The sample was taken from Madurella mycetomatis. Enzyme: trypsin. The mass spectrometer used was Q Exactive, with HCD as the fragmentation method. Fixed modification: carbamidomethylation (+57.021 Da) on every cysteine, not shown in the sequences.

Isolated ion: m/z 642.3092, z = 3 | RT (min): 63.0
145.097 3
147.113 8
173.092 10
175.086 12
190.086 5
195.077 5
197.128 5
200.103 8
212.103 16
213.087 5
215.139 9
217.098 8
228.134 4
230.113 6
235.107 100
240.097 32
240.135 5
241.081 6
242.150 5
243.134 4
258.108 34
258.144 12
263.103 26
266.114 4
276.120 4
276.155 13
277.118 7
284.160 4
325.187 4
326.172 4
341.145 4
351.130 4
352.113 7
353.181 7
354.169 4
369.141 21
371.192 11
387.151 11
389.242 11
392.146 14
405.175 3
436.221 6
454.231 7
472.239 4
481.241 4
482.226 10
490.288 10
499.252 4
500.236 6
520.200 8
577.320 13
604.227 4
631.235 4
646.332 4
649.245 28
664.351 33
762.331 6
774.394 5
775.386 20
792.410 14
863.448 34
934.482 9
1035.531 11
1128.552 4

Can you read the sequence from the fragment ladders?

From precursor m/z 642.3092 and charge 3+, the neutral mass comes to 1923.906 Da.

y ladder, read from the C-terminal end, beginning with water plus a proton (19.018):
y1 147.113: +128.095 = K
y2 276.155: +129.042 = E
y3 389.242: +113.087 = L/I
y4 490.288: +101.046 = T
y5 577.320: +87.032 = S
y6 664.351: +87.031 = S
y7 792.410: +128.059 = Q
y8 863.448: +71.038 = A
y9 934.482: +71.034 = A
y10 1035.531: +101.049 = T
From the final y ion to the full peptide (MH+): 889.38 = an unassigned stretch

b ladder, read from the N-terminal end, beginning with a proton (1.007):
b2 263.103: +262.096 = possibly D + F, or M + M
b3 392.146: +129.043 = E
b4 520.200: +128.054 = Q
b5 649.245: +129.045 = E
b6 762.331: +113.086 = L/I

The complement of y 1035.531 lies 128.06 from b 762.331: Q

Together the steps give (262.096 Da)EQELQTAAQSSTLEK, with each open stretch written as its mass. L = Leu or Ile.

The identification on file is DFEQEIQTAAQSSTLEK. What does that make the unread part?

The gap of 262.096 is DF, calculated 262.095.
Total: 1923.906 Da calculated, 1923.906 Da from the precursor.

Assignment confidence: 99%
Peak assignments:
145.097	int(TA-28)
147.113	y1
173.092	int(TA)
197.128	int(TL-18)
200.103	int(AQ)
212.103	int(QT-18)
215.139	int(TL)
230.113	int(QT)
235.107	a2
240.097	int(EQ-18)
242.150	int(IQ)
243.134	int(EI)
258.108	int(EQ)
258.144	y2-18
263.103	b2
276.120	int(SST)
276.155	y2
277.118	int(FE)
353.181	int(QEI-18)
369.141	int(EQE-18)
371.192	int(QEI)
387.151	int(EQE)
389.242	y3
392.146	b3
405.175	int(FEQ)
472.239	int(EIQT)
490.288	y4
499.252	int(QEIQ)
500.236	int(EQEI)
520.200	b4
577.320	y5
631.235	b5-18
649.245	b5
664.351	y6
762.331	b6
774.394	y7-18
775.386	y7-17
792.410	y7
863.448	y8
934.482	y9
1035.531	y10